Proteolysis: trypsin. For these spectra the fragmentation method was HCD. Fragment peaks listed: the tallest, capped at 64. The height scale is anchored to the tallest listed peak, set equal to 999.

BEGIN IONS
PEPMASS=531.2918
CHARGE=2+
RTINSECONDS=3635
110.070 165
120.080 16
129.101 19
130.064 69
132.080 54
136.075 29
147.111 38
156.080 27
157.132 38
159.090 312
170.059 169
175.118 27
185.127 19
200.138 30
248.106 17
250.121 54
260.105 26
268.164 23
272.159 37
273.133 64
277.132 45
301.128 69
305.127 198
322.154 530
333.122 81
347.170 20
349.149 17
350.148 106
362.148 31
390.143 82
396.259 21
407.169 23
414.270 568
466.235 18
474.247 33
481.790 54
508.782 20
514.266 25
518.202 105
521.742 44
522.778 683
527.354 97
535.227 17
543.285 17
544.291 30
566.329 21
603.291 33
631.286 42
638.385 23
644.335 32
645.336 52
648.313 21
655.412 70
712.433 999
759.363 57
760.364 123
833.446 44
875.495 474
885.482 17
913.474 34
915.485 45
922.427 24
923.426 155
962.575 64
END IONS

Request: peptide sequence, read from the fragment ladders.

The neutral mass calculated from the precursor m/z 531.2918 and charge 2+ is 1060.569 Da.

y series from the C-terminal end, starting value H2O + H+ (19.018):
y1 147.111: +128.093 = K
y? 414.270: +267.159 = an unread stretch
y? 527.354: +113.084 = L/I
y? 655.412: +128.058 = Q
y? 712.433: +57.021 = G
y? 875.495: +163.062 = Y
Remaining mass between the last y ion and MH+: 186.08 = W

b ions read from the N-terminal end; the starting point is a proton (1.007):
b2 350.148: +349.141 = perhaps W + Y (order unknown)
b3 407.169: +57.021 = G
b4 535.227: +128.058 = Q
b5 648.313: +113.086 = L/I

These steps get as far as WYGQL[gap 267.159]K, leaving the gaps open. Leu and Ile weigh the same, so both are written L.

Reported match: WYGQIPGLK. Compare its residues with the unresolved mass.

The gap of 267.159 is PGL, calculated 267.158.
The peptide's calculated mass is 1060.571 Da.

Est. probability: 0.99
Ions assigned: 712.43: y7; 522.78: prec-NH3 2+; 414.27: y4; 322.15: a2; 875.50: y8; 159.09: imm W; 350.15: b2; 518.20: b4-NH3; 527.35: y5; 655.41: y6; 631.29: b5-NH3; 147.11: y1; 136.08: imm Y; 407.17: b3; 638.39: y6-NH3; 268.16: internal IPG; 396.26: y4-H2O; 648.31: b5; 129.10: y1-H2O; 349.15: internal YGQ; 535.23: b4